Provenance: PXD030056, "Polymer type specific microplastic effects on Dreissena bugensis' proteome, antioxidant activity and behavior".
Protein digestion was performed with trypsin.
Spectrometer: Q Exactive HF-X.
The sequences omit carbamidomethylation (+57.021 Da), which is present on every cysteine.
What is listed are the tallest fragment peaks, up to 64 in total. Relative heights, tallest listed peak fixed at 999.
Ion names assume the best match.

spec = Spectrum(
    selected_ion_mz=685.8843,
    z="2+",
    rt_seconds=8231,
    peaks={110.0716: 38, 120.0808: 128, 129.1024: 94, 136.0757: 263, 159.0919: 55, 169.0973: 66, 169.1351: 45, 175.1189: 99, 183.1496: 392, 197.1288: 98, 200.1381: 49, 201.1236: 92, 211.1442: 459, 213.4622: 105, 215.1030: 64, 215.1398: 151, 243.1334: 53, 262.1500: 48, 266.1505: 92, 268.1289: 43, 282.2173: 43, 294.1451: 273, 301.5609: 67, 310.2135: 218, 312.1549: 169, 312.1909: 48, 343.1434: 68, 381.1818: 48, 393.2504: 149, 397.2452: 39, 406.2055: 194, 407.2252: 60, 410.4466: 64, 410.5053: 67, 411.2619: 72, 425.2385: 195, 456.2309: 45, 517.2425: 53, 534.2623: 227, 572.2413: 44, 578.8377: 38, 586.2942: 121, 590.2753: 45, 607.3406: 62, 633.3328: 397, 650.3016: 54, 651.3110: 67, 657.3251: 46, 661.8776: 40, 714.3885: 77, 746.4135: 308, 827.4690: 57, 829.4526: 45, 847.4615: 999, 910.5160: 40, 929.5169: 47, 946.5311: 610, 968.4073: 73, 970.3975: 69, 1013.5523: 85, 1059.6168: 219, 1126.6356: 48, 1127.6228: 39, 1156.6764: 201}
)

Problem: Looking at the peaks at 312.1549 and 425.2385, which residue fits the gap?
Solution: The match is leucine or isoleucine (L/I): gap 113.0836, residue mass 113.0841.

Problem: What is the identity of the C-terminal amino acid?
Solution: Arginine, written R.

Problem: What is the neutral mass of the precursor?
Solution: 1369.754 Da, the result of (m/z minus 1.00728) times 2.

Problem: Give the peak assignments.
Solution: 169.0973 is internal AP, 175.1189 is y1, 183.1496 is internal PL-CO, 197.1288 is internal TL-H2O, 201.1236 is internal VT, 211.1442 is internal PL, 215.1030 is b2, 215.1398 is internal TL, 262.1500 is y2, 294.1451 is b3-H2O, 310.2135 is internal PLV, 312.1549 is b3, 397.2452 is a4, 406.2055 is y4, 407.2252 is b4-H2O, 411.2619 is internal PLVT, 425.2385 is b4, 517.2425 is y5-NH3, 534.2623 is y5, 578.8377 is y11++, 607.3406 is b6-H2O, 633.3328 is y6, 746.4135 is y7, 829.4526 is y8-H2O, 847.4615 is y8, 946.5311 is y9, 1059.6168 is y10, 1156.6764 is y11

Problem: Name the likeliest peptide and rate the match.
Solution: [Acetyl]-TAPLVTLVQGSSR
Est. probability: 99%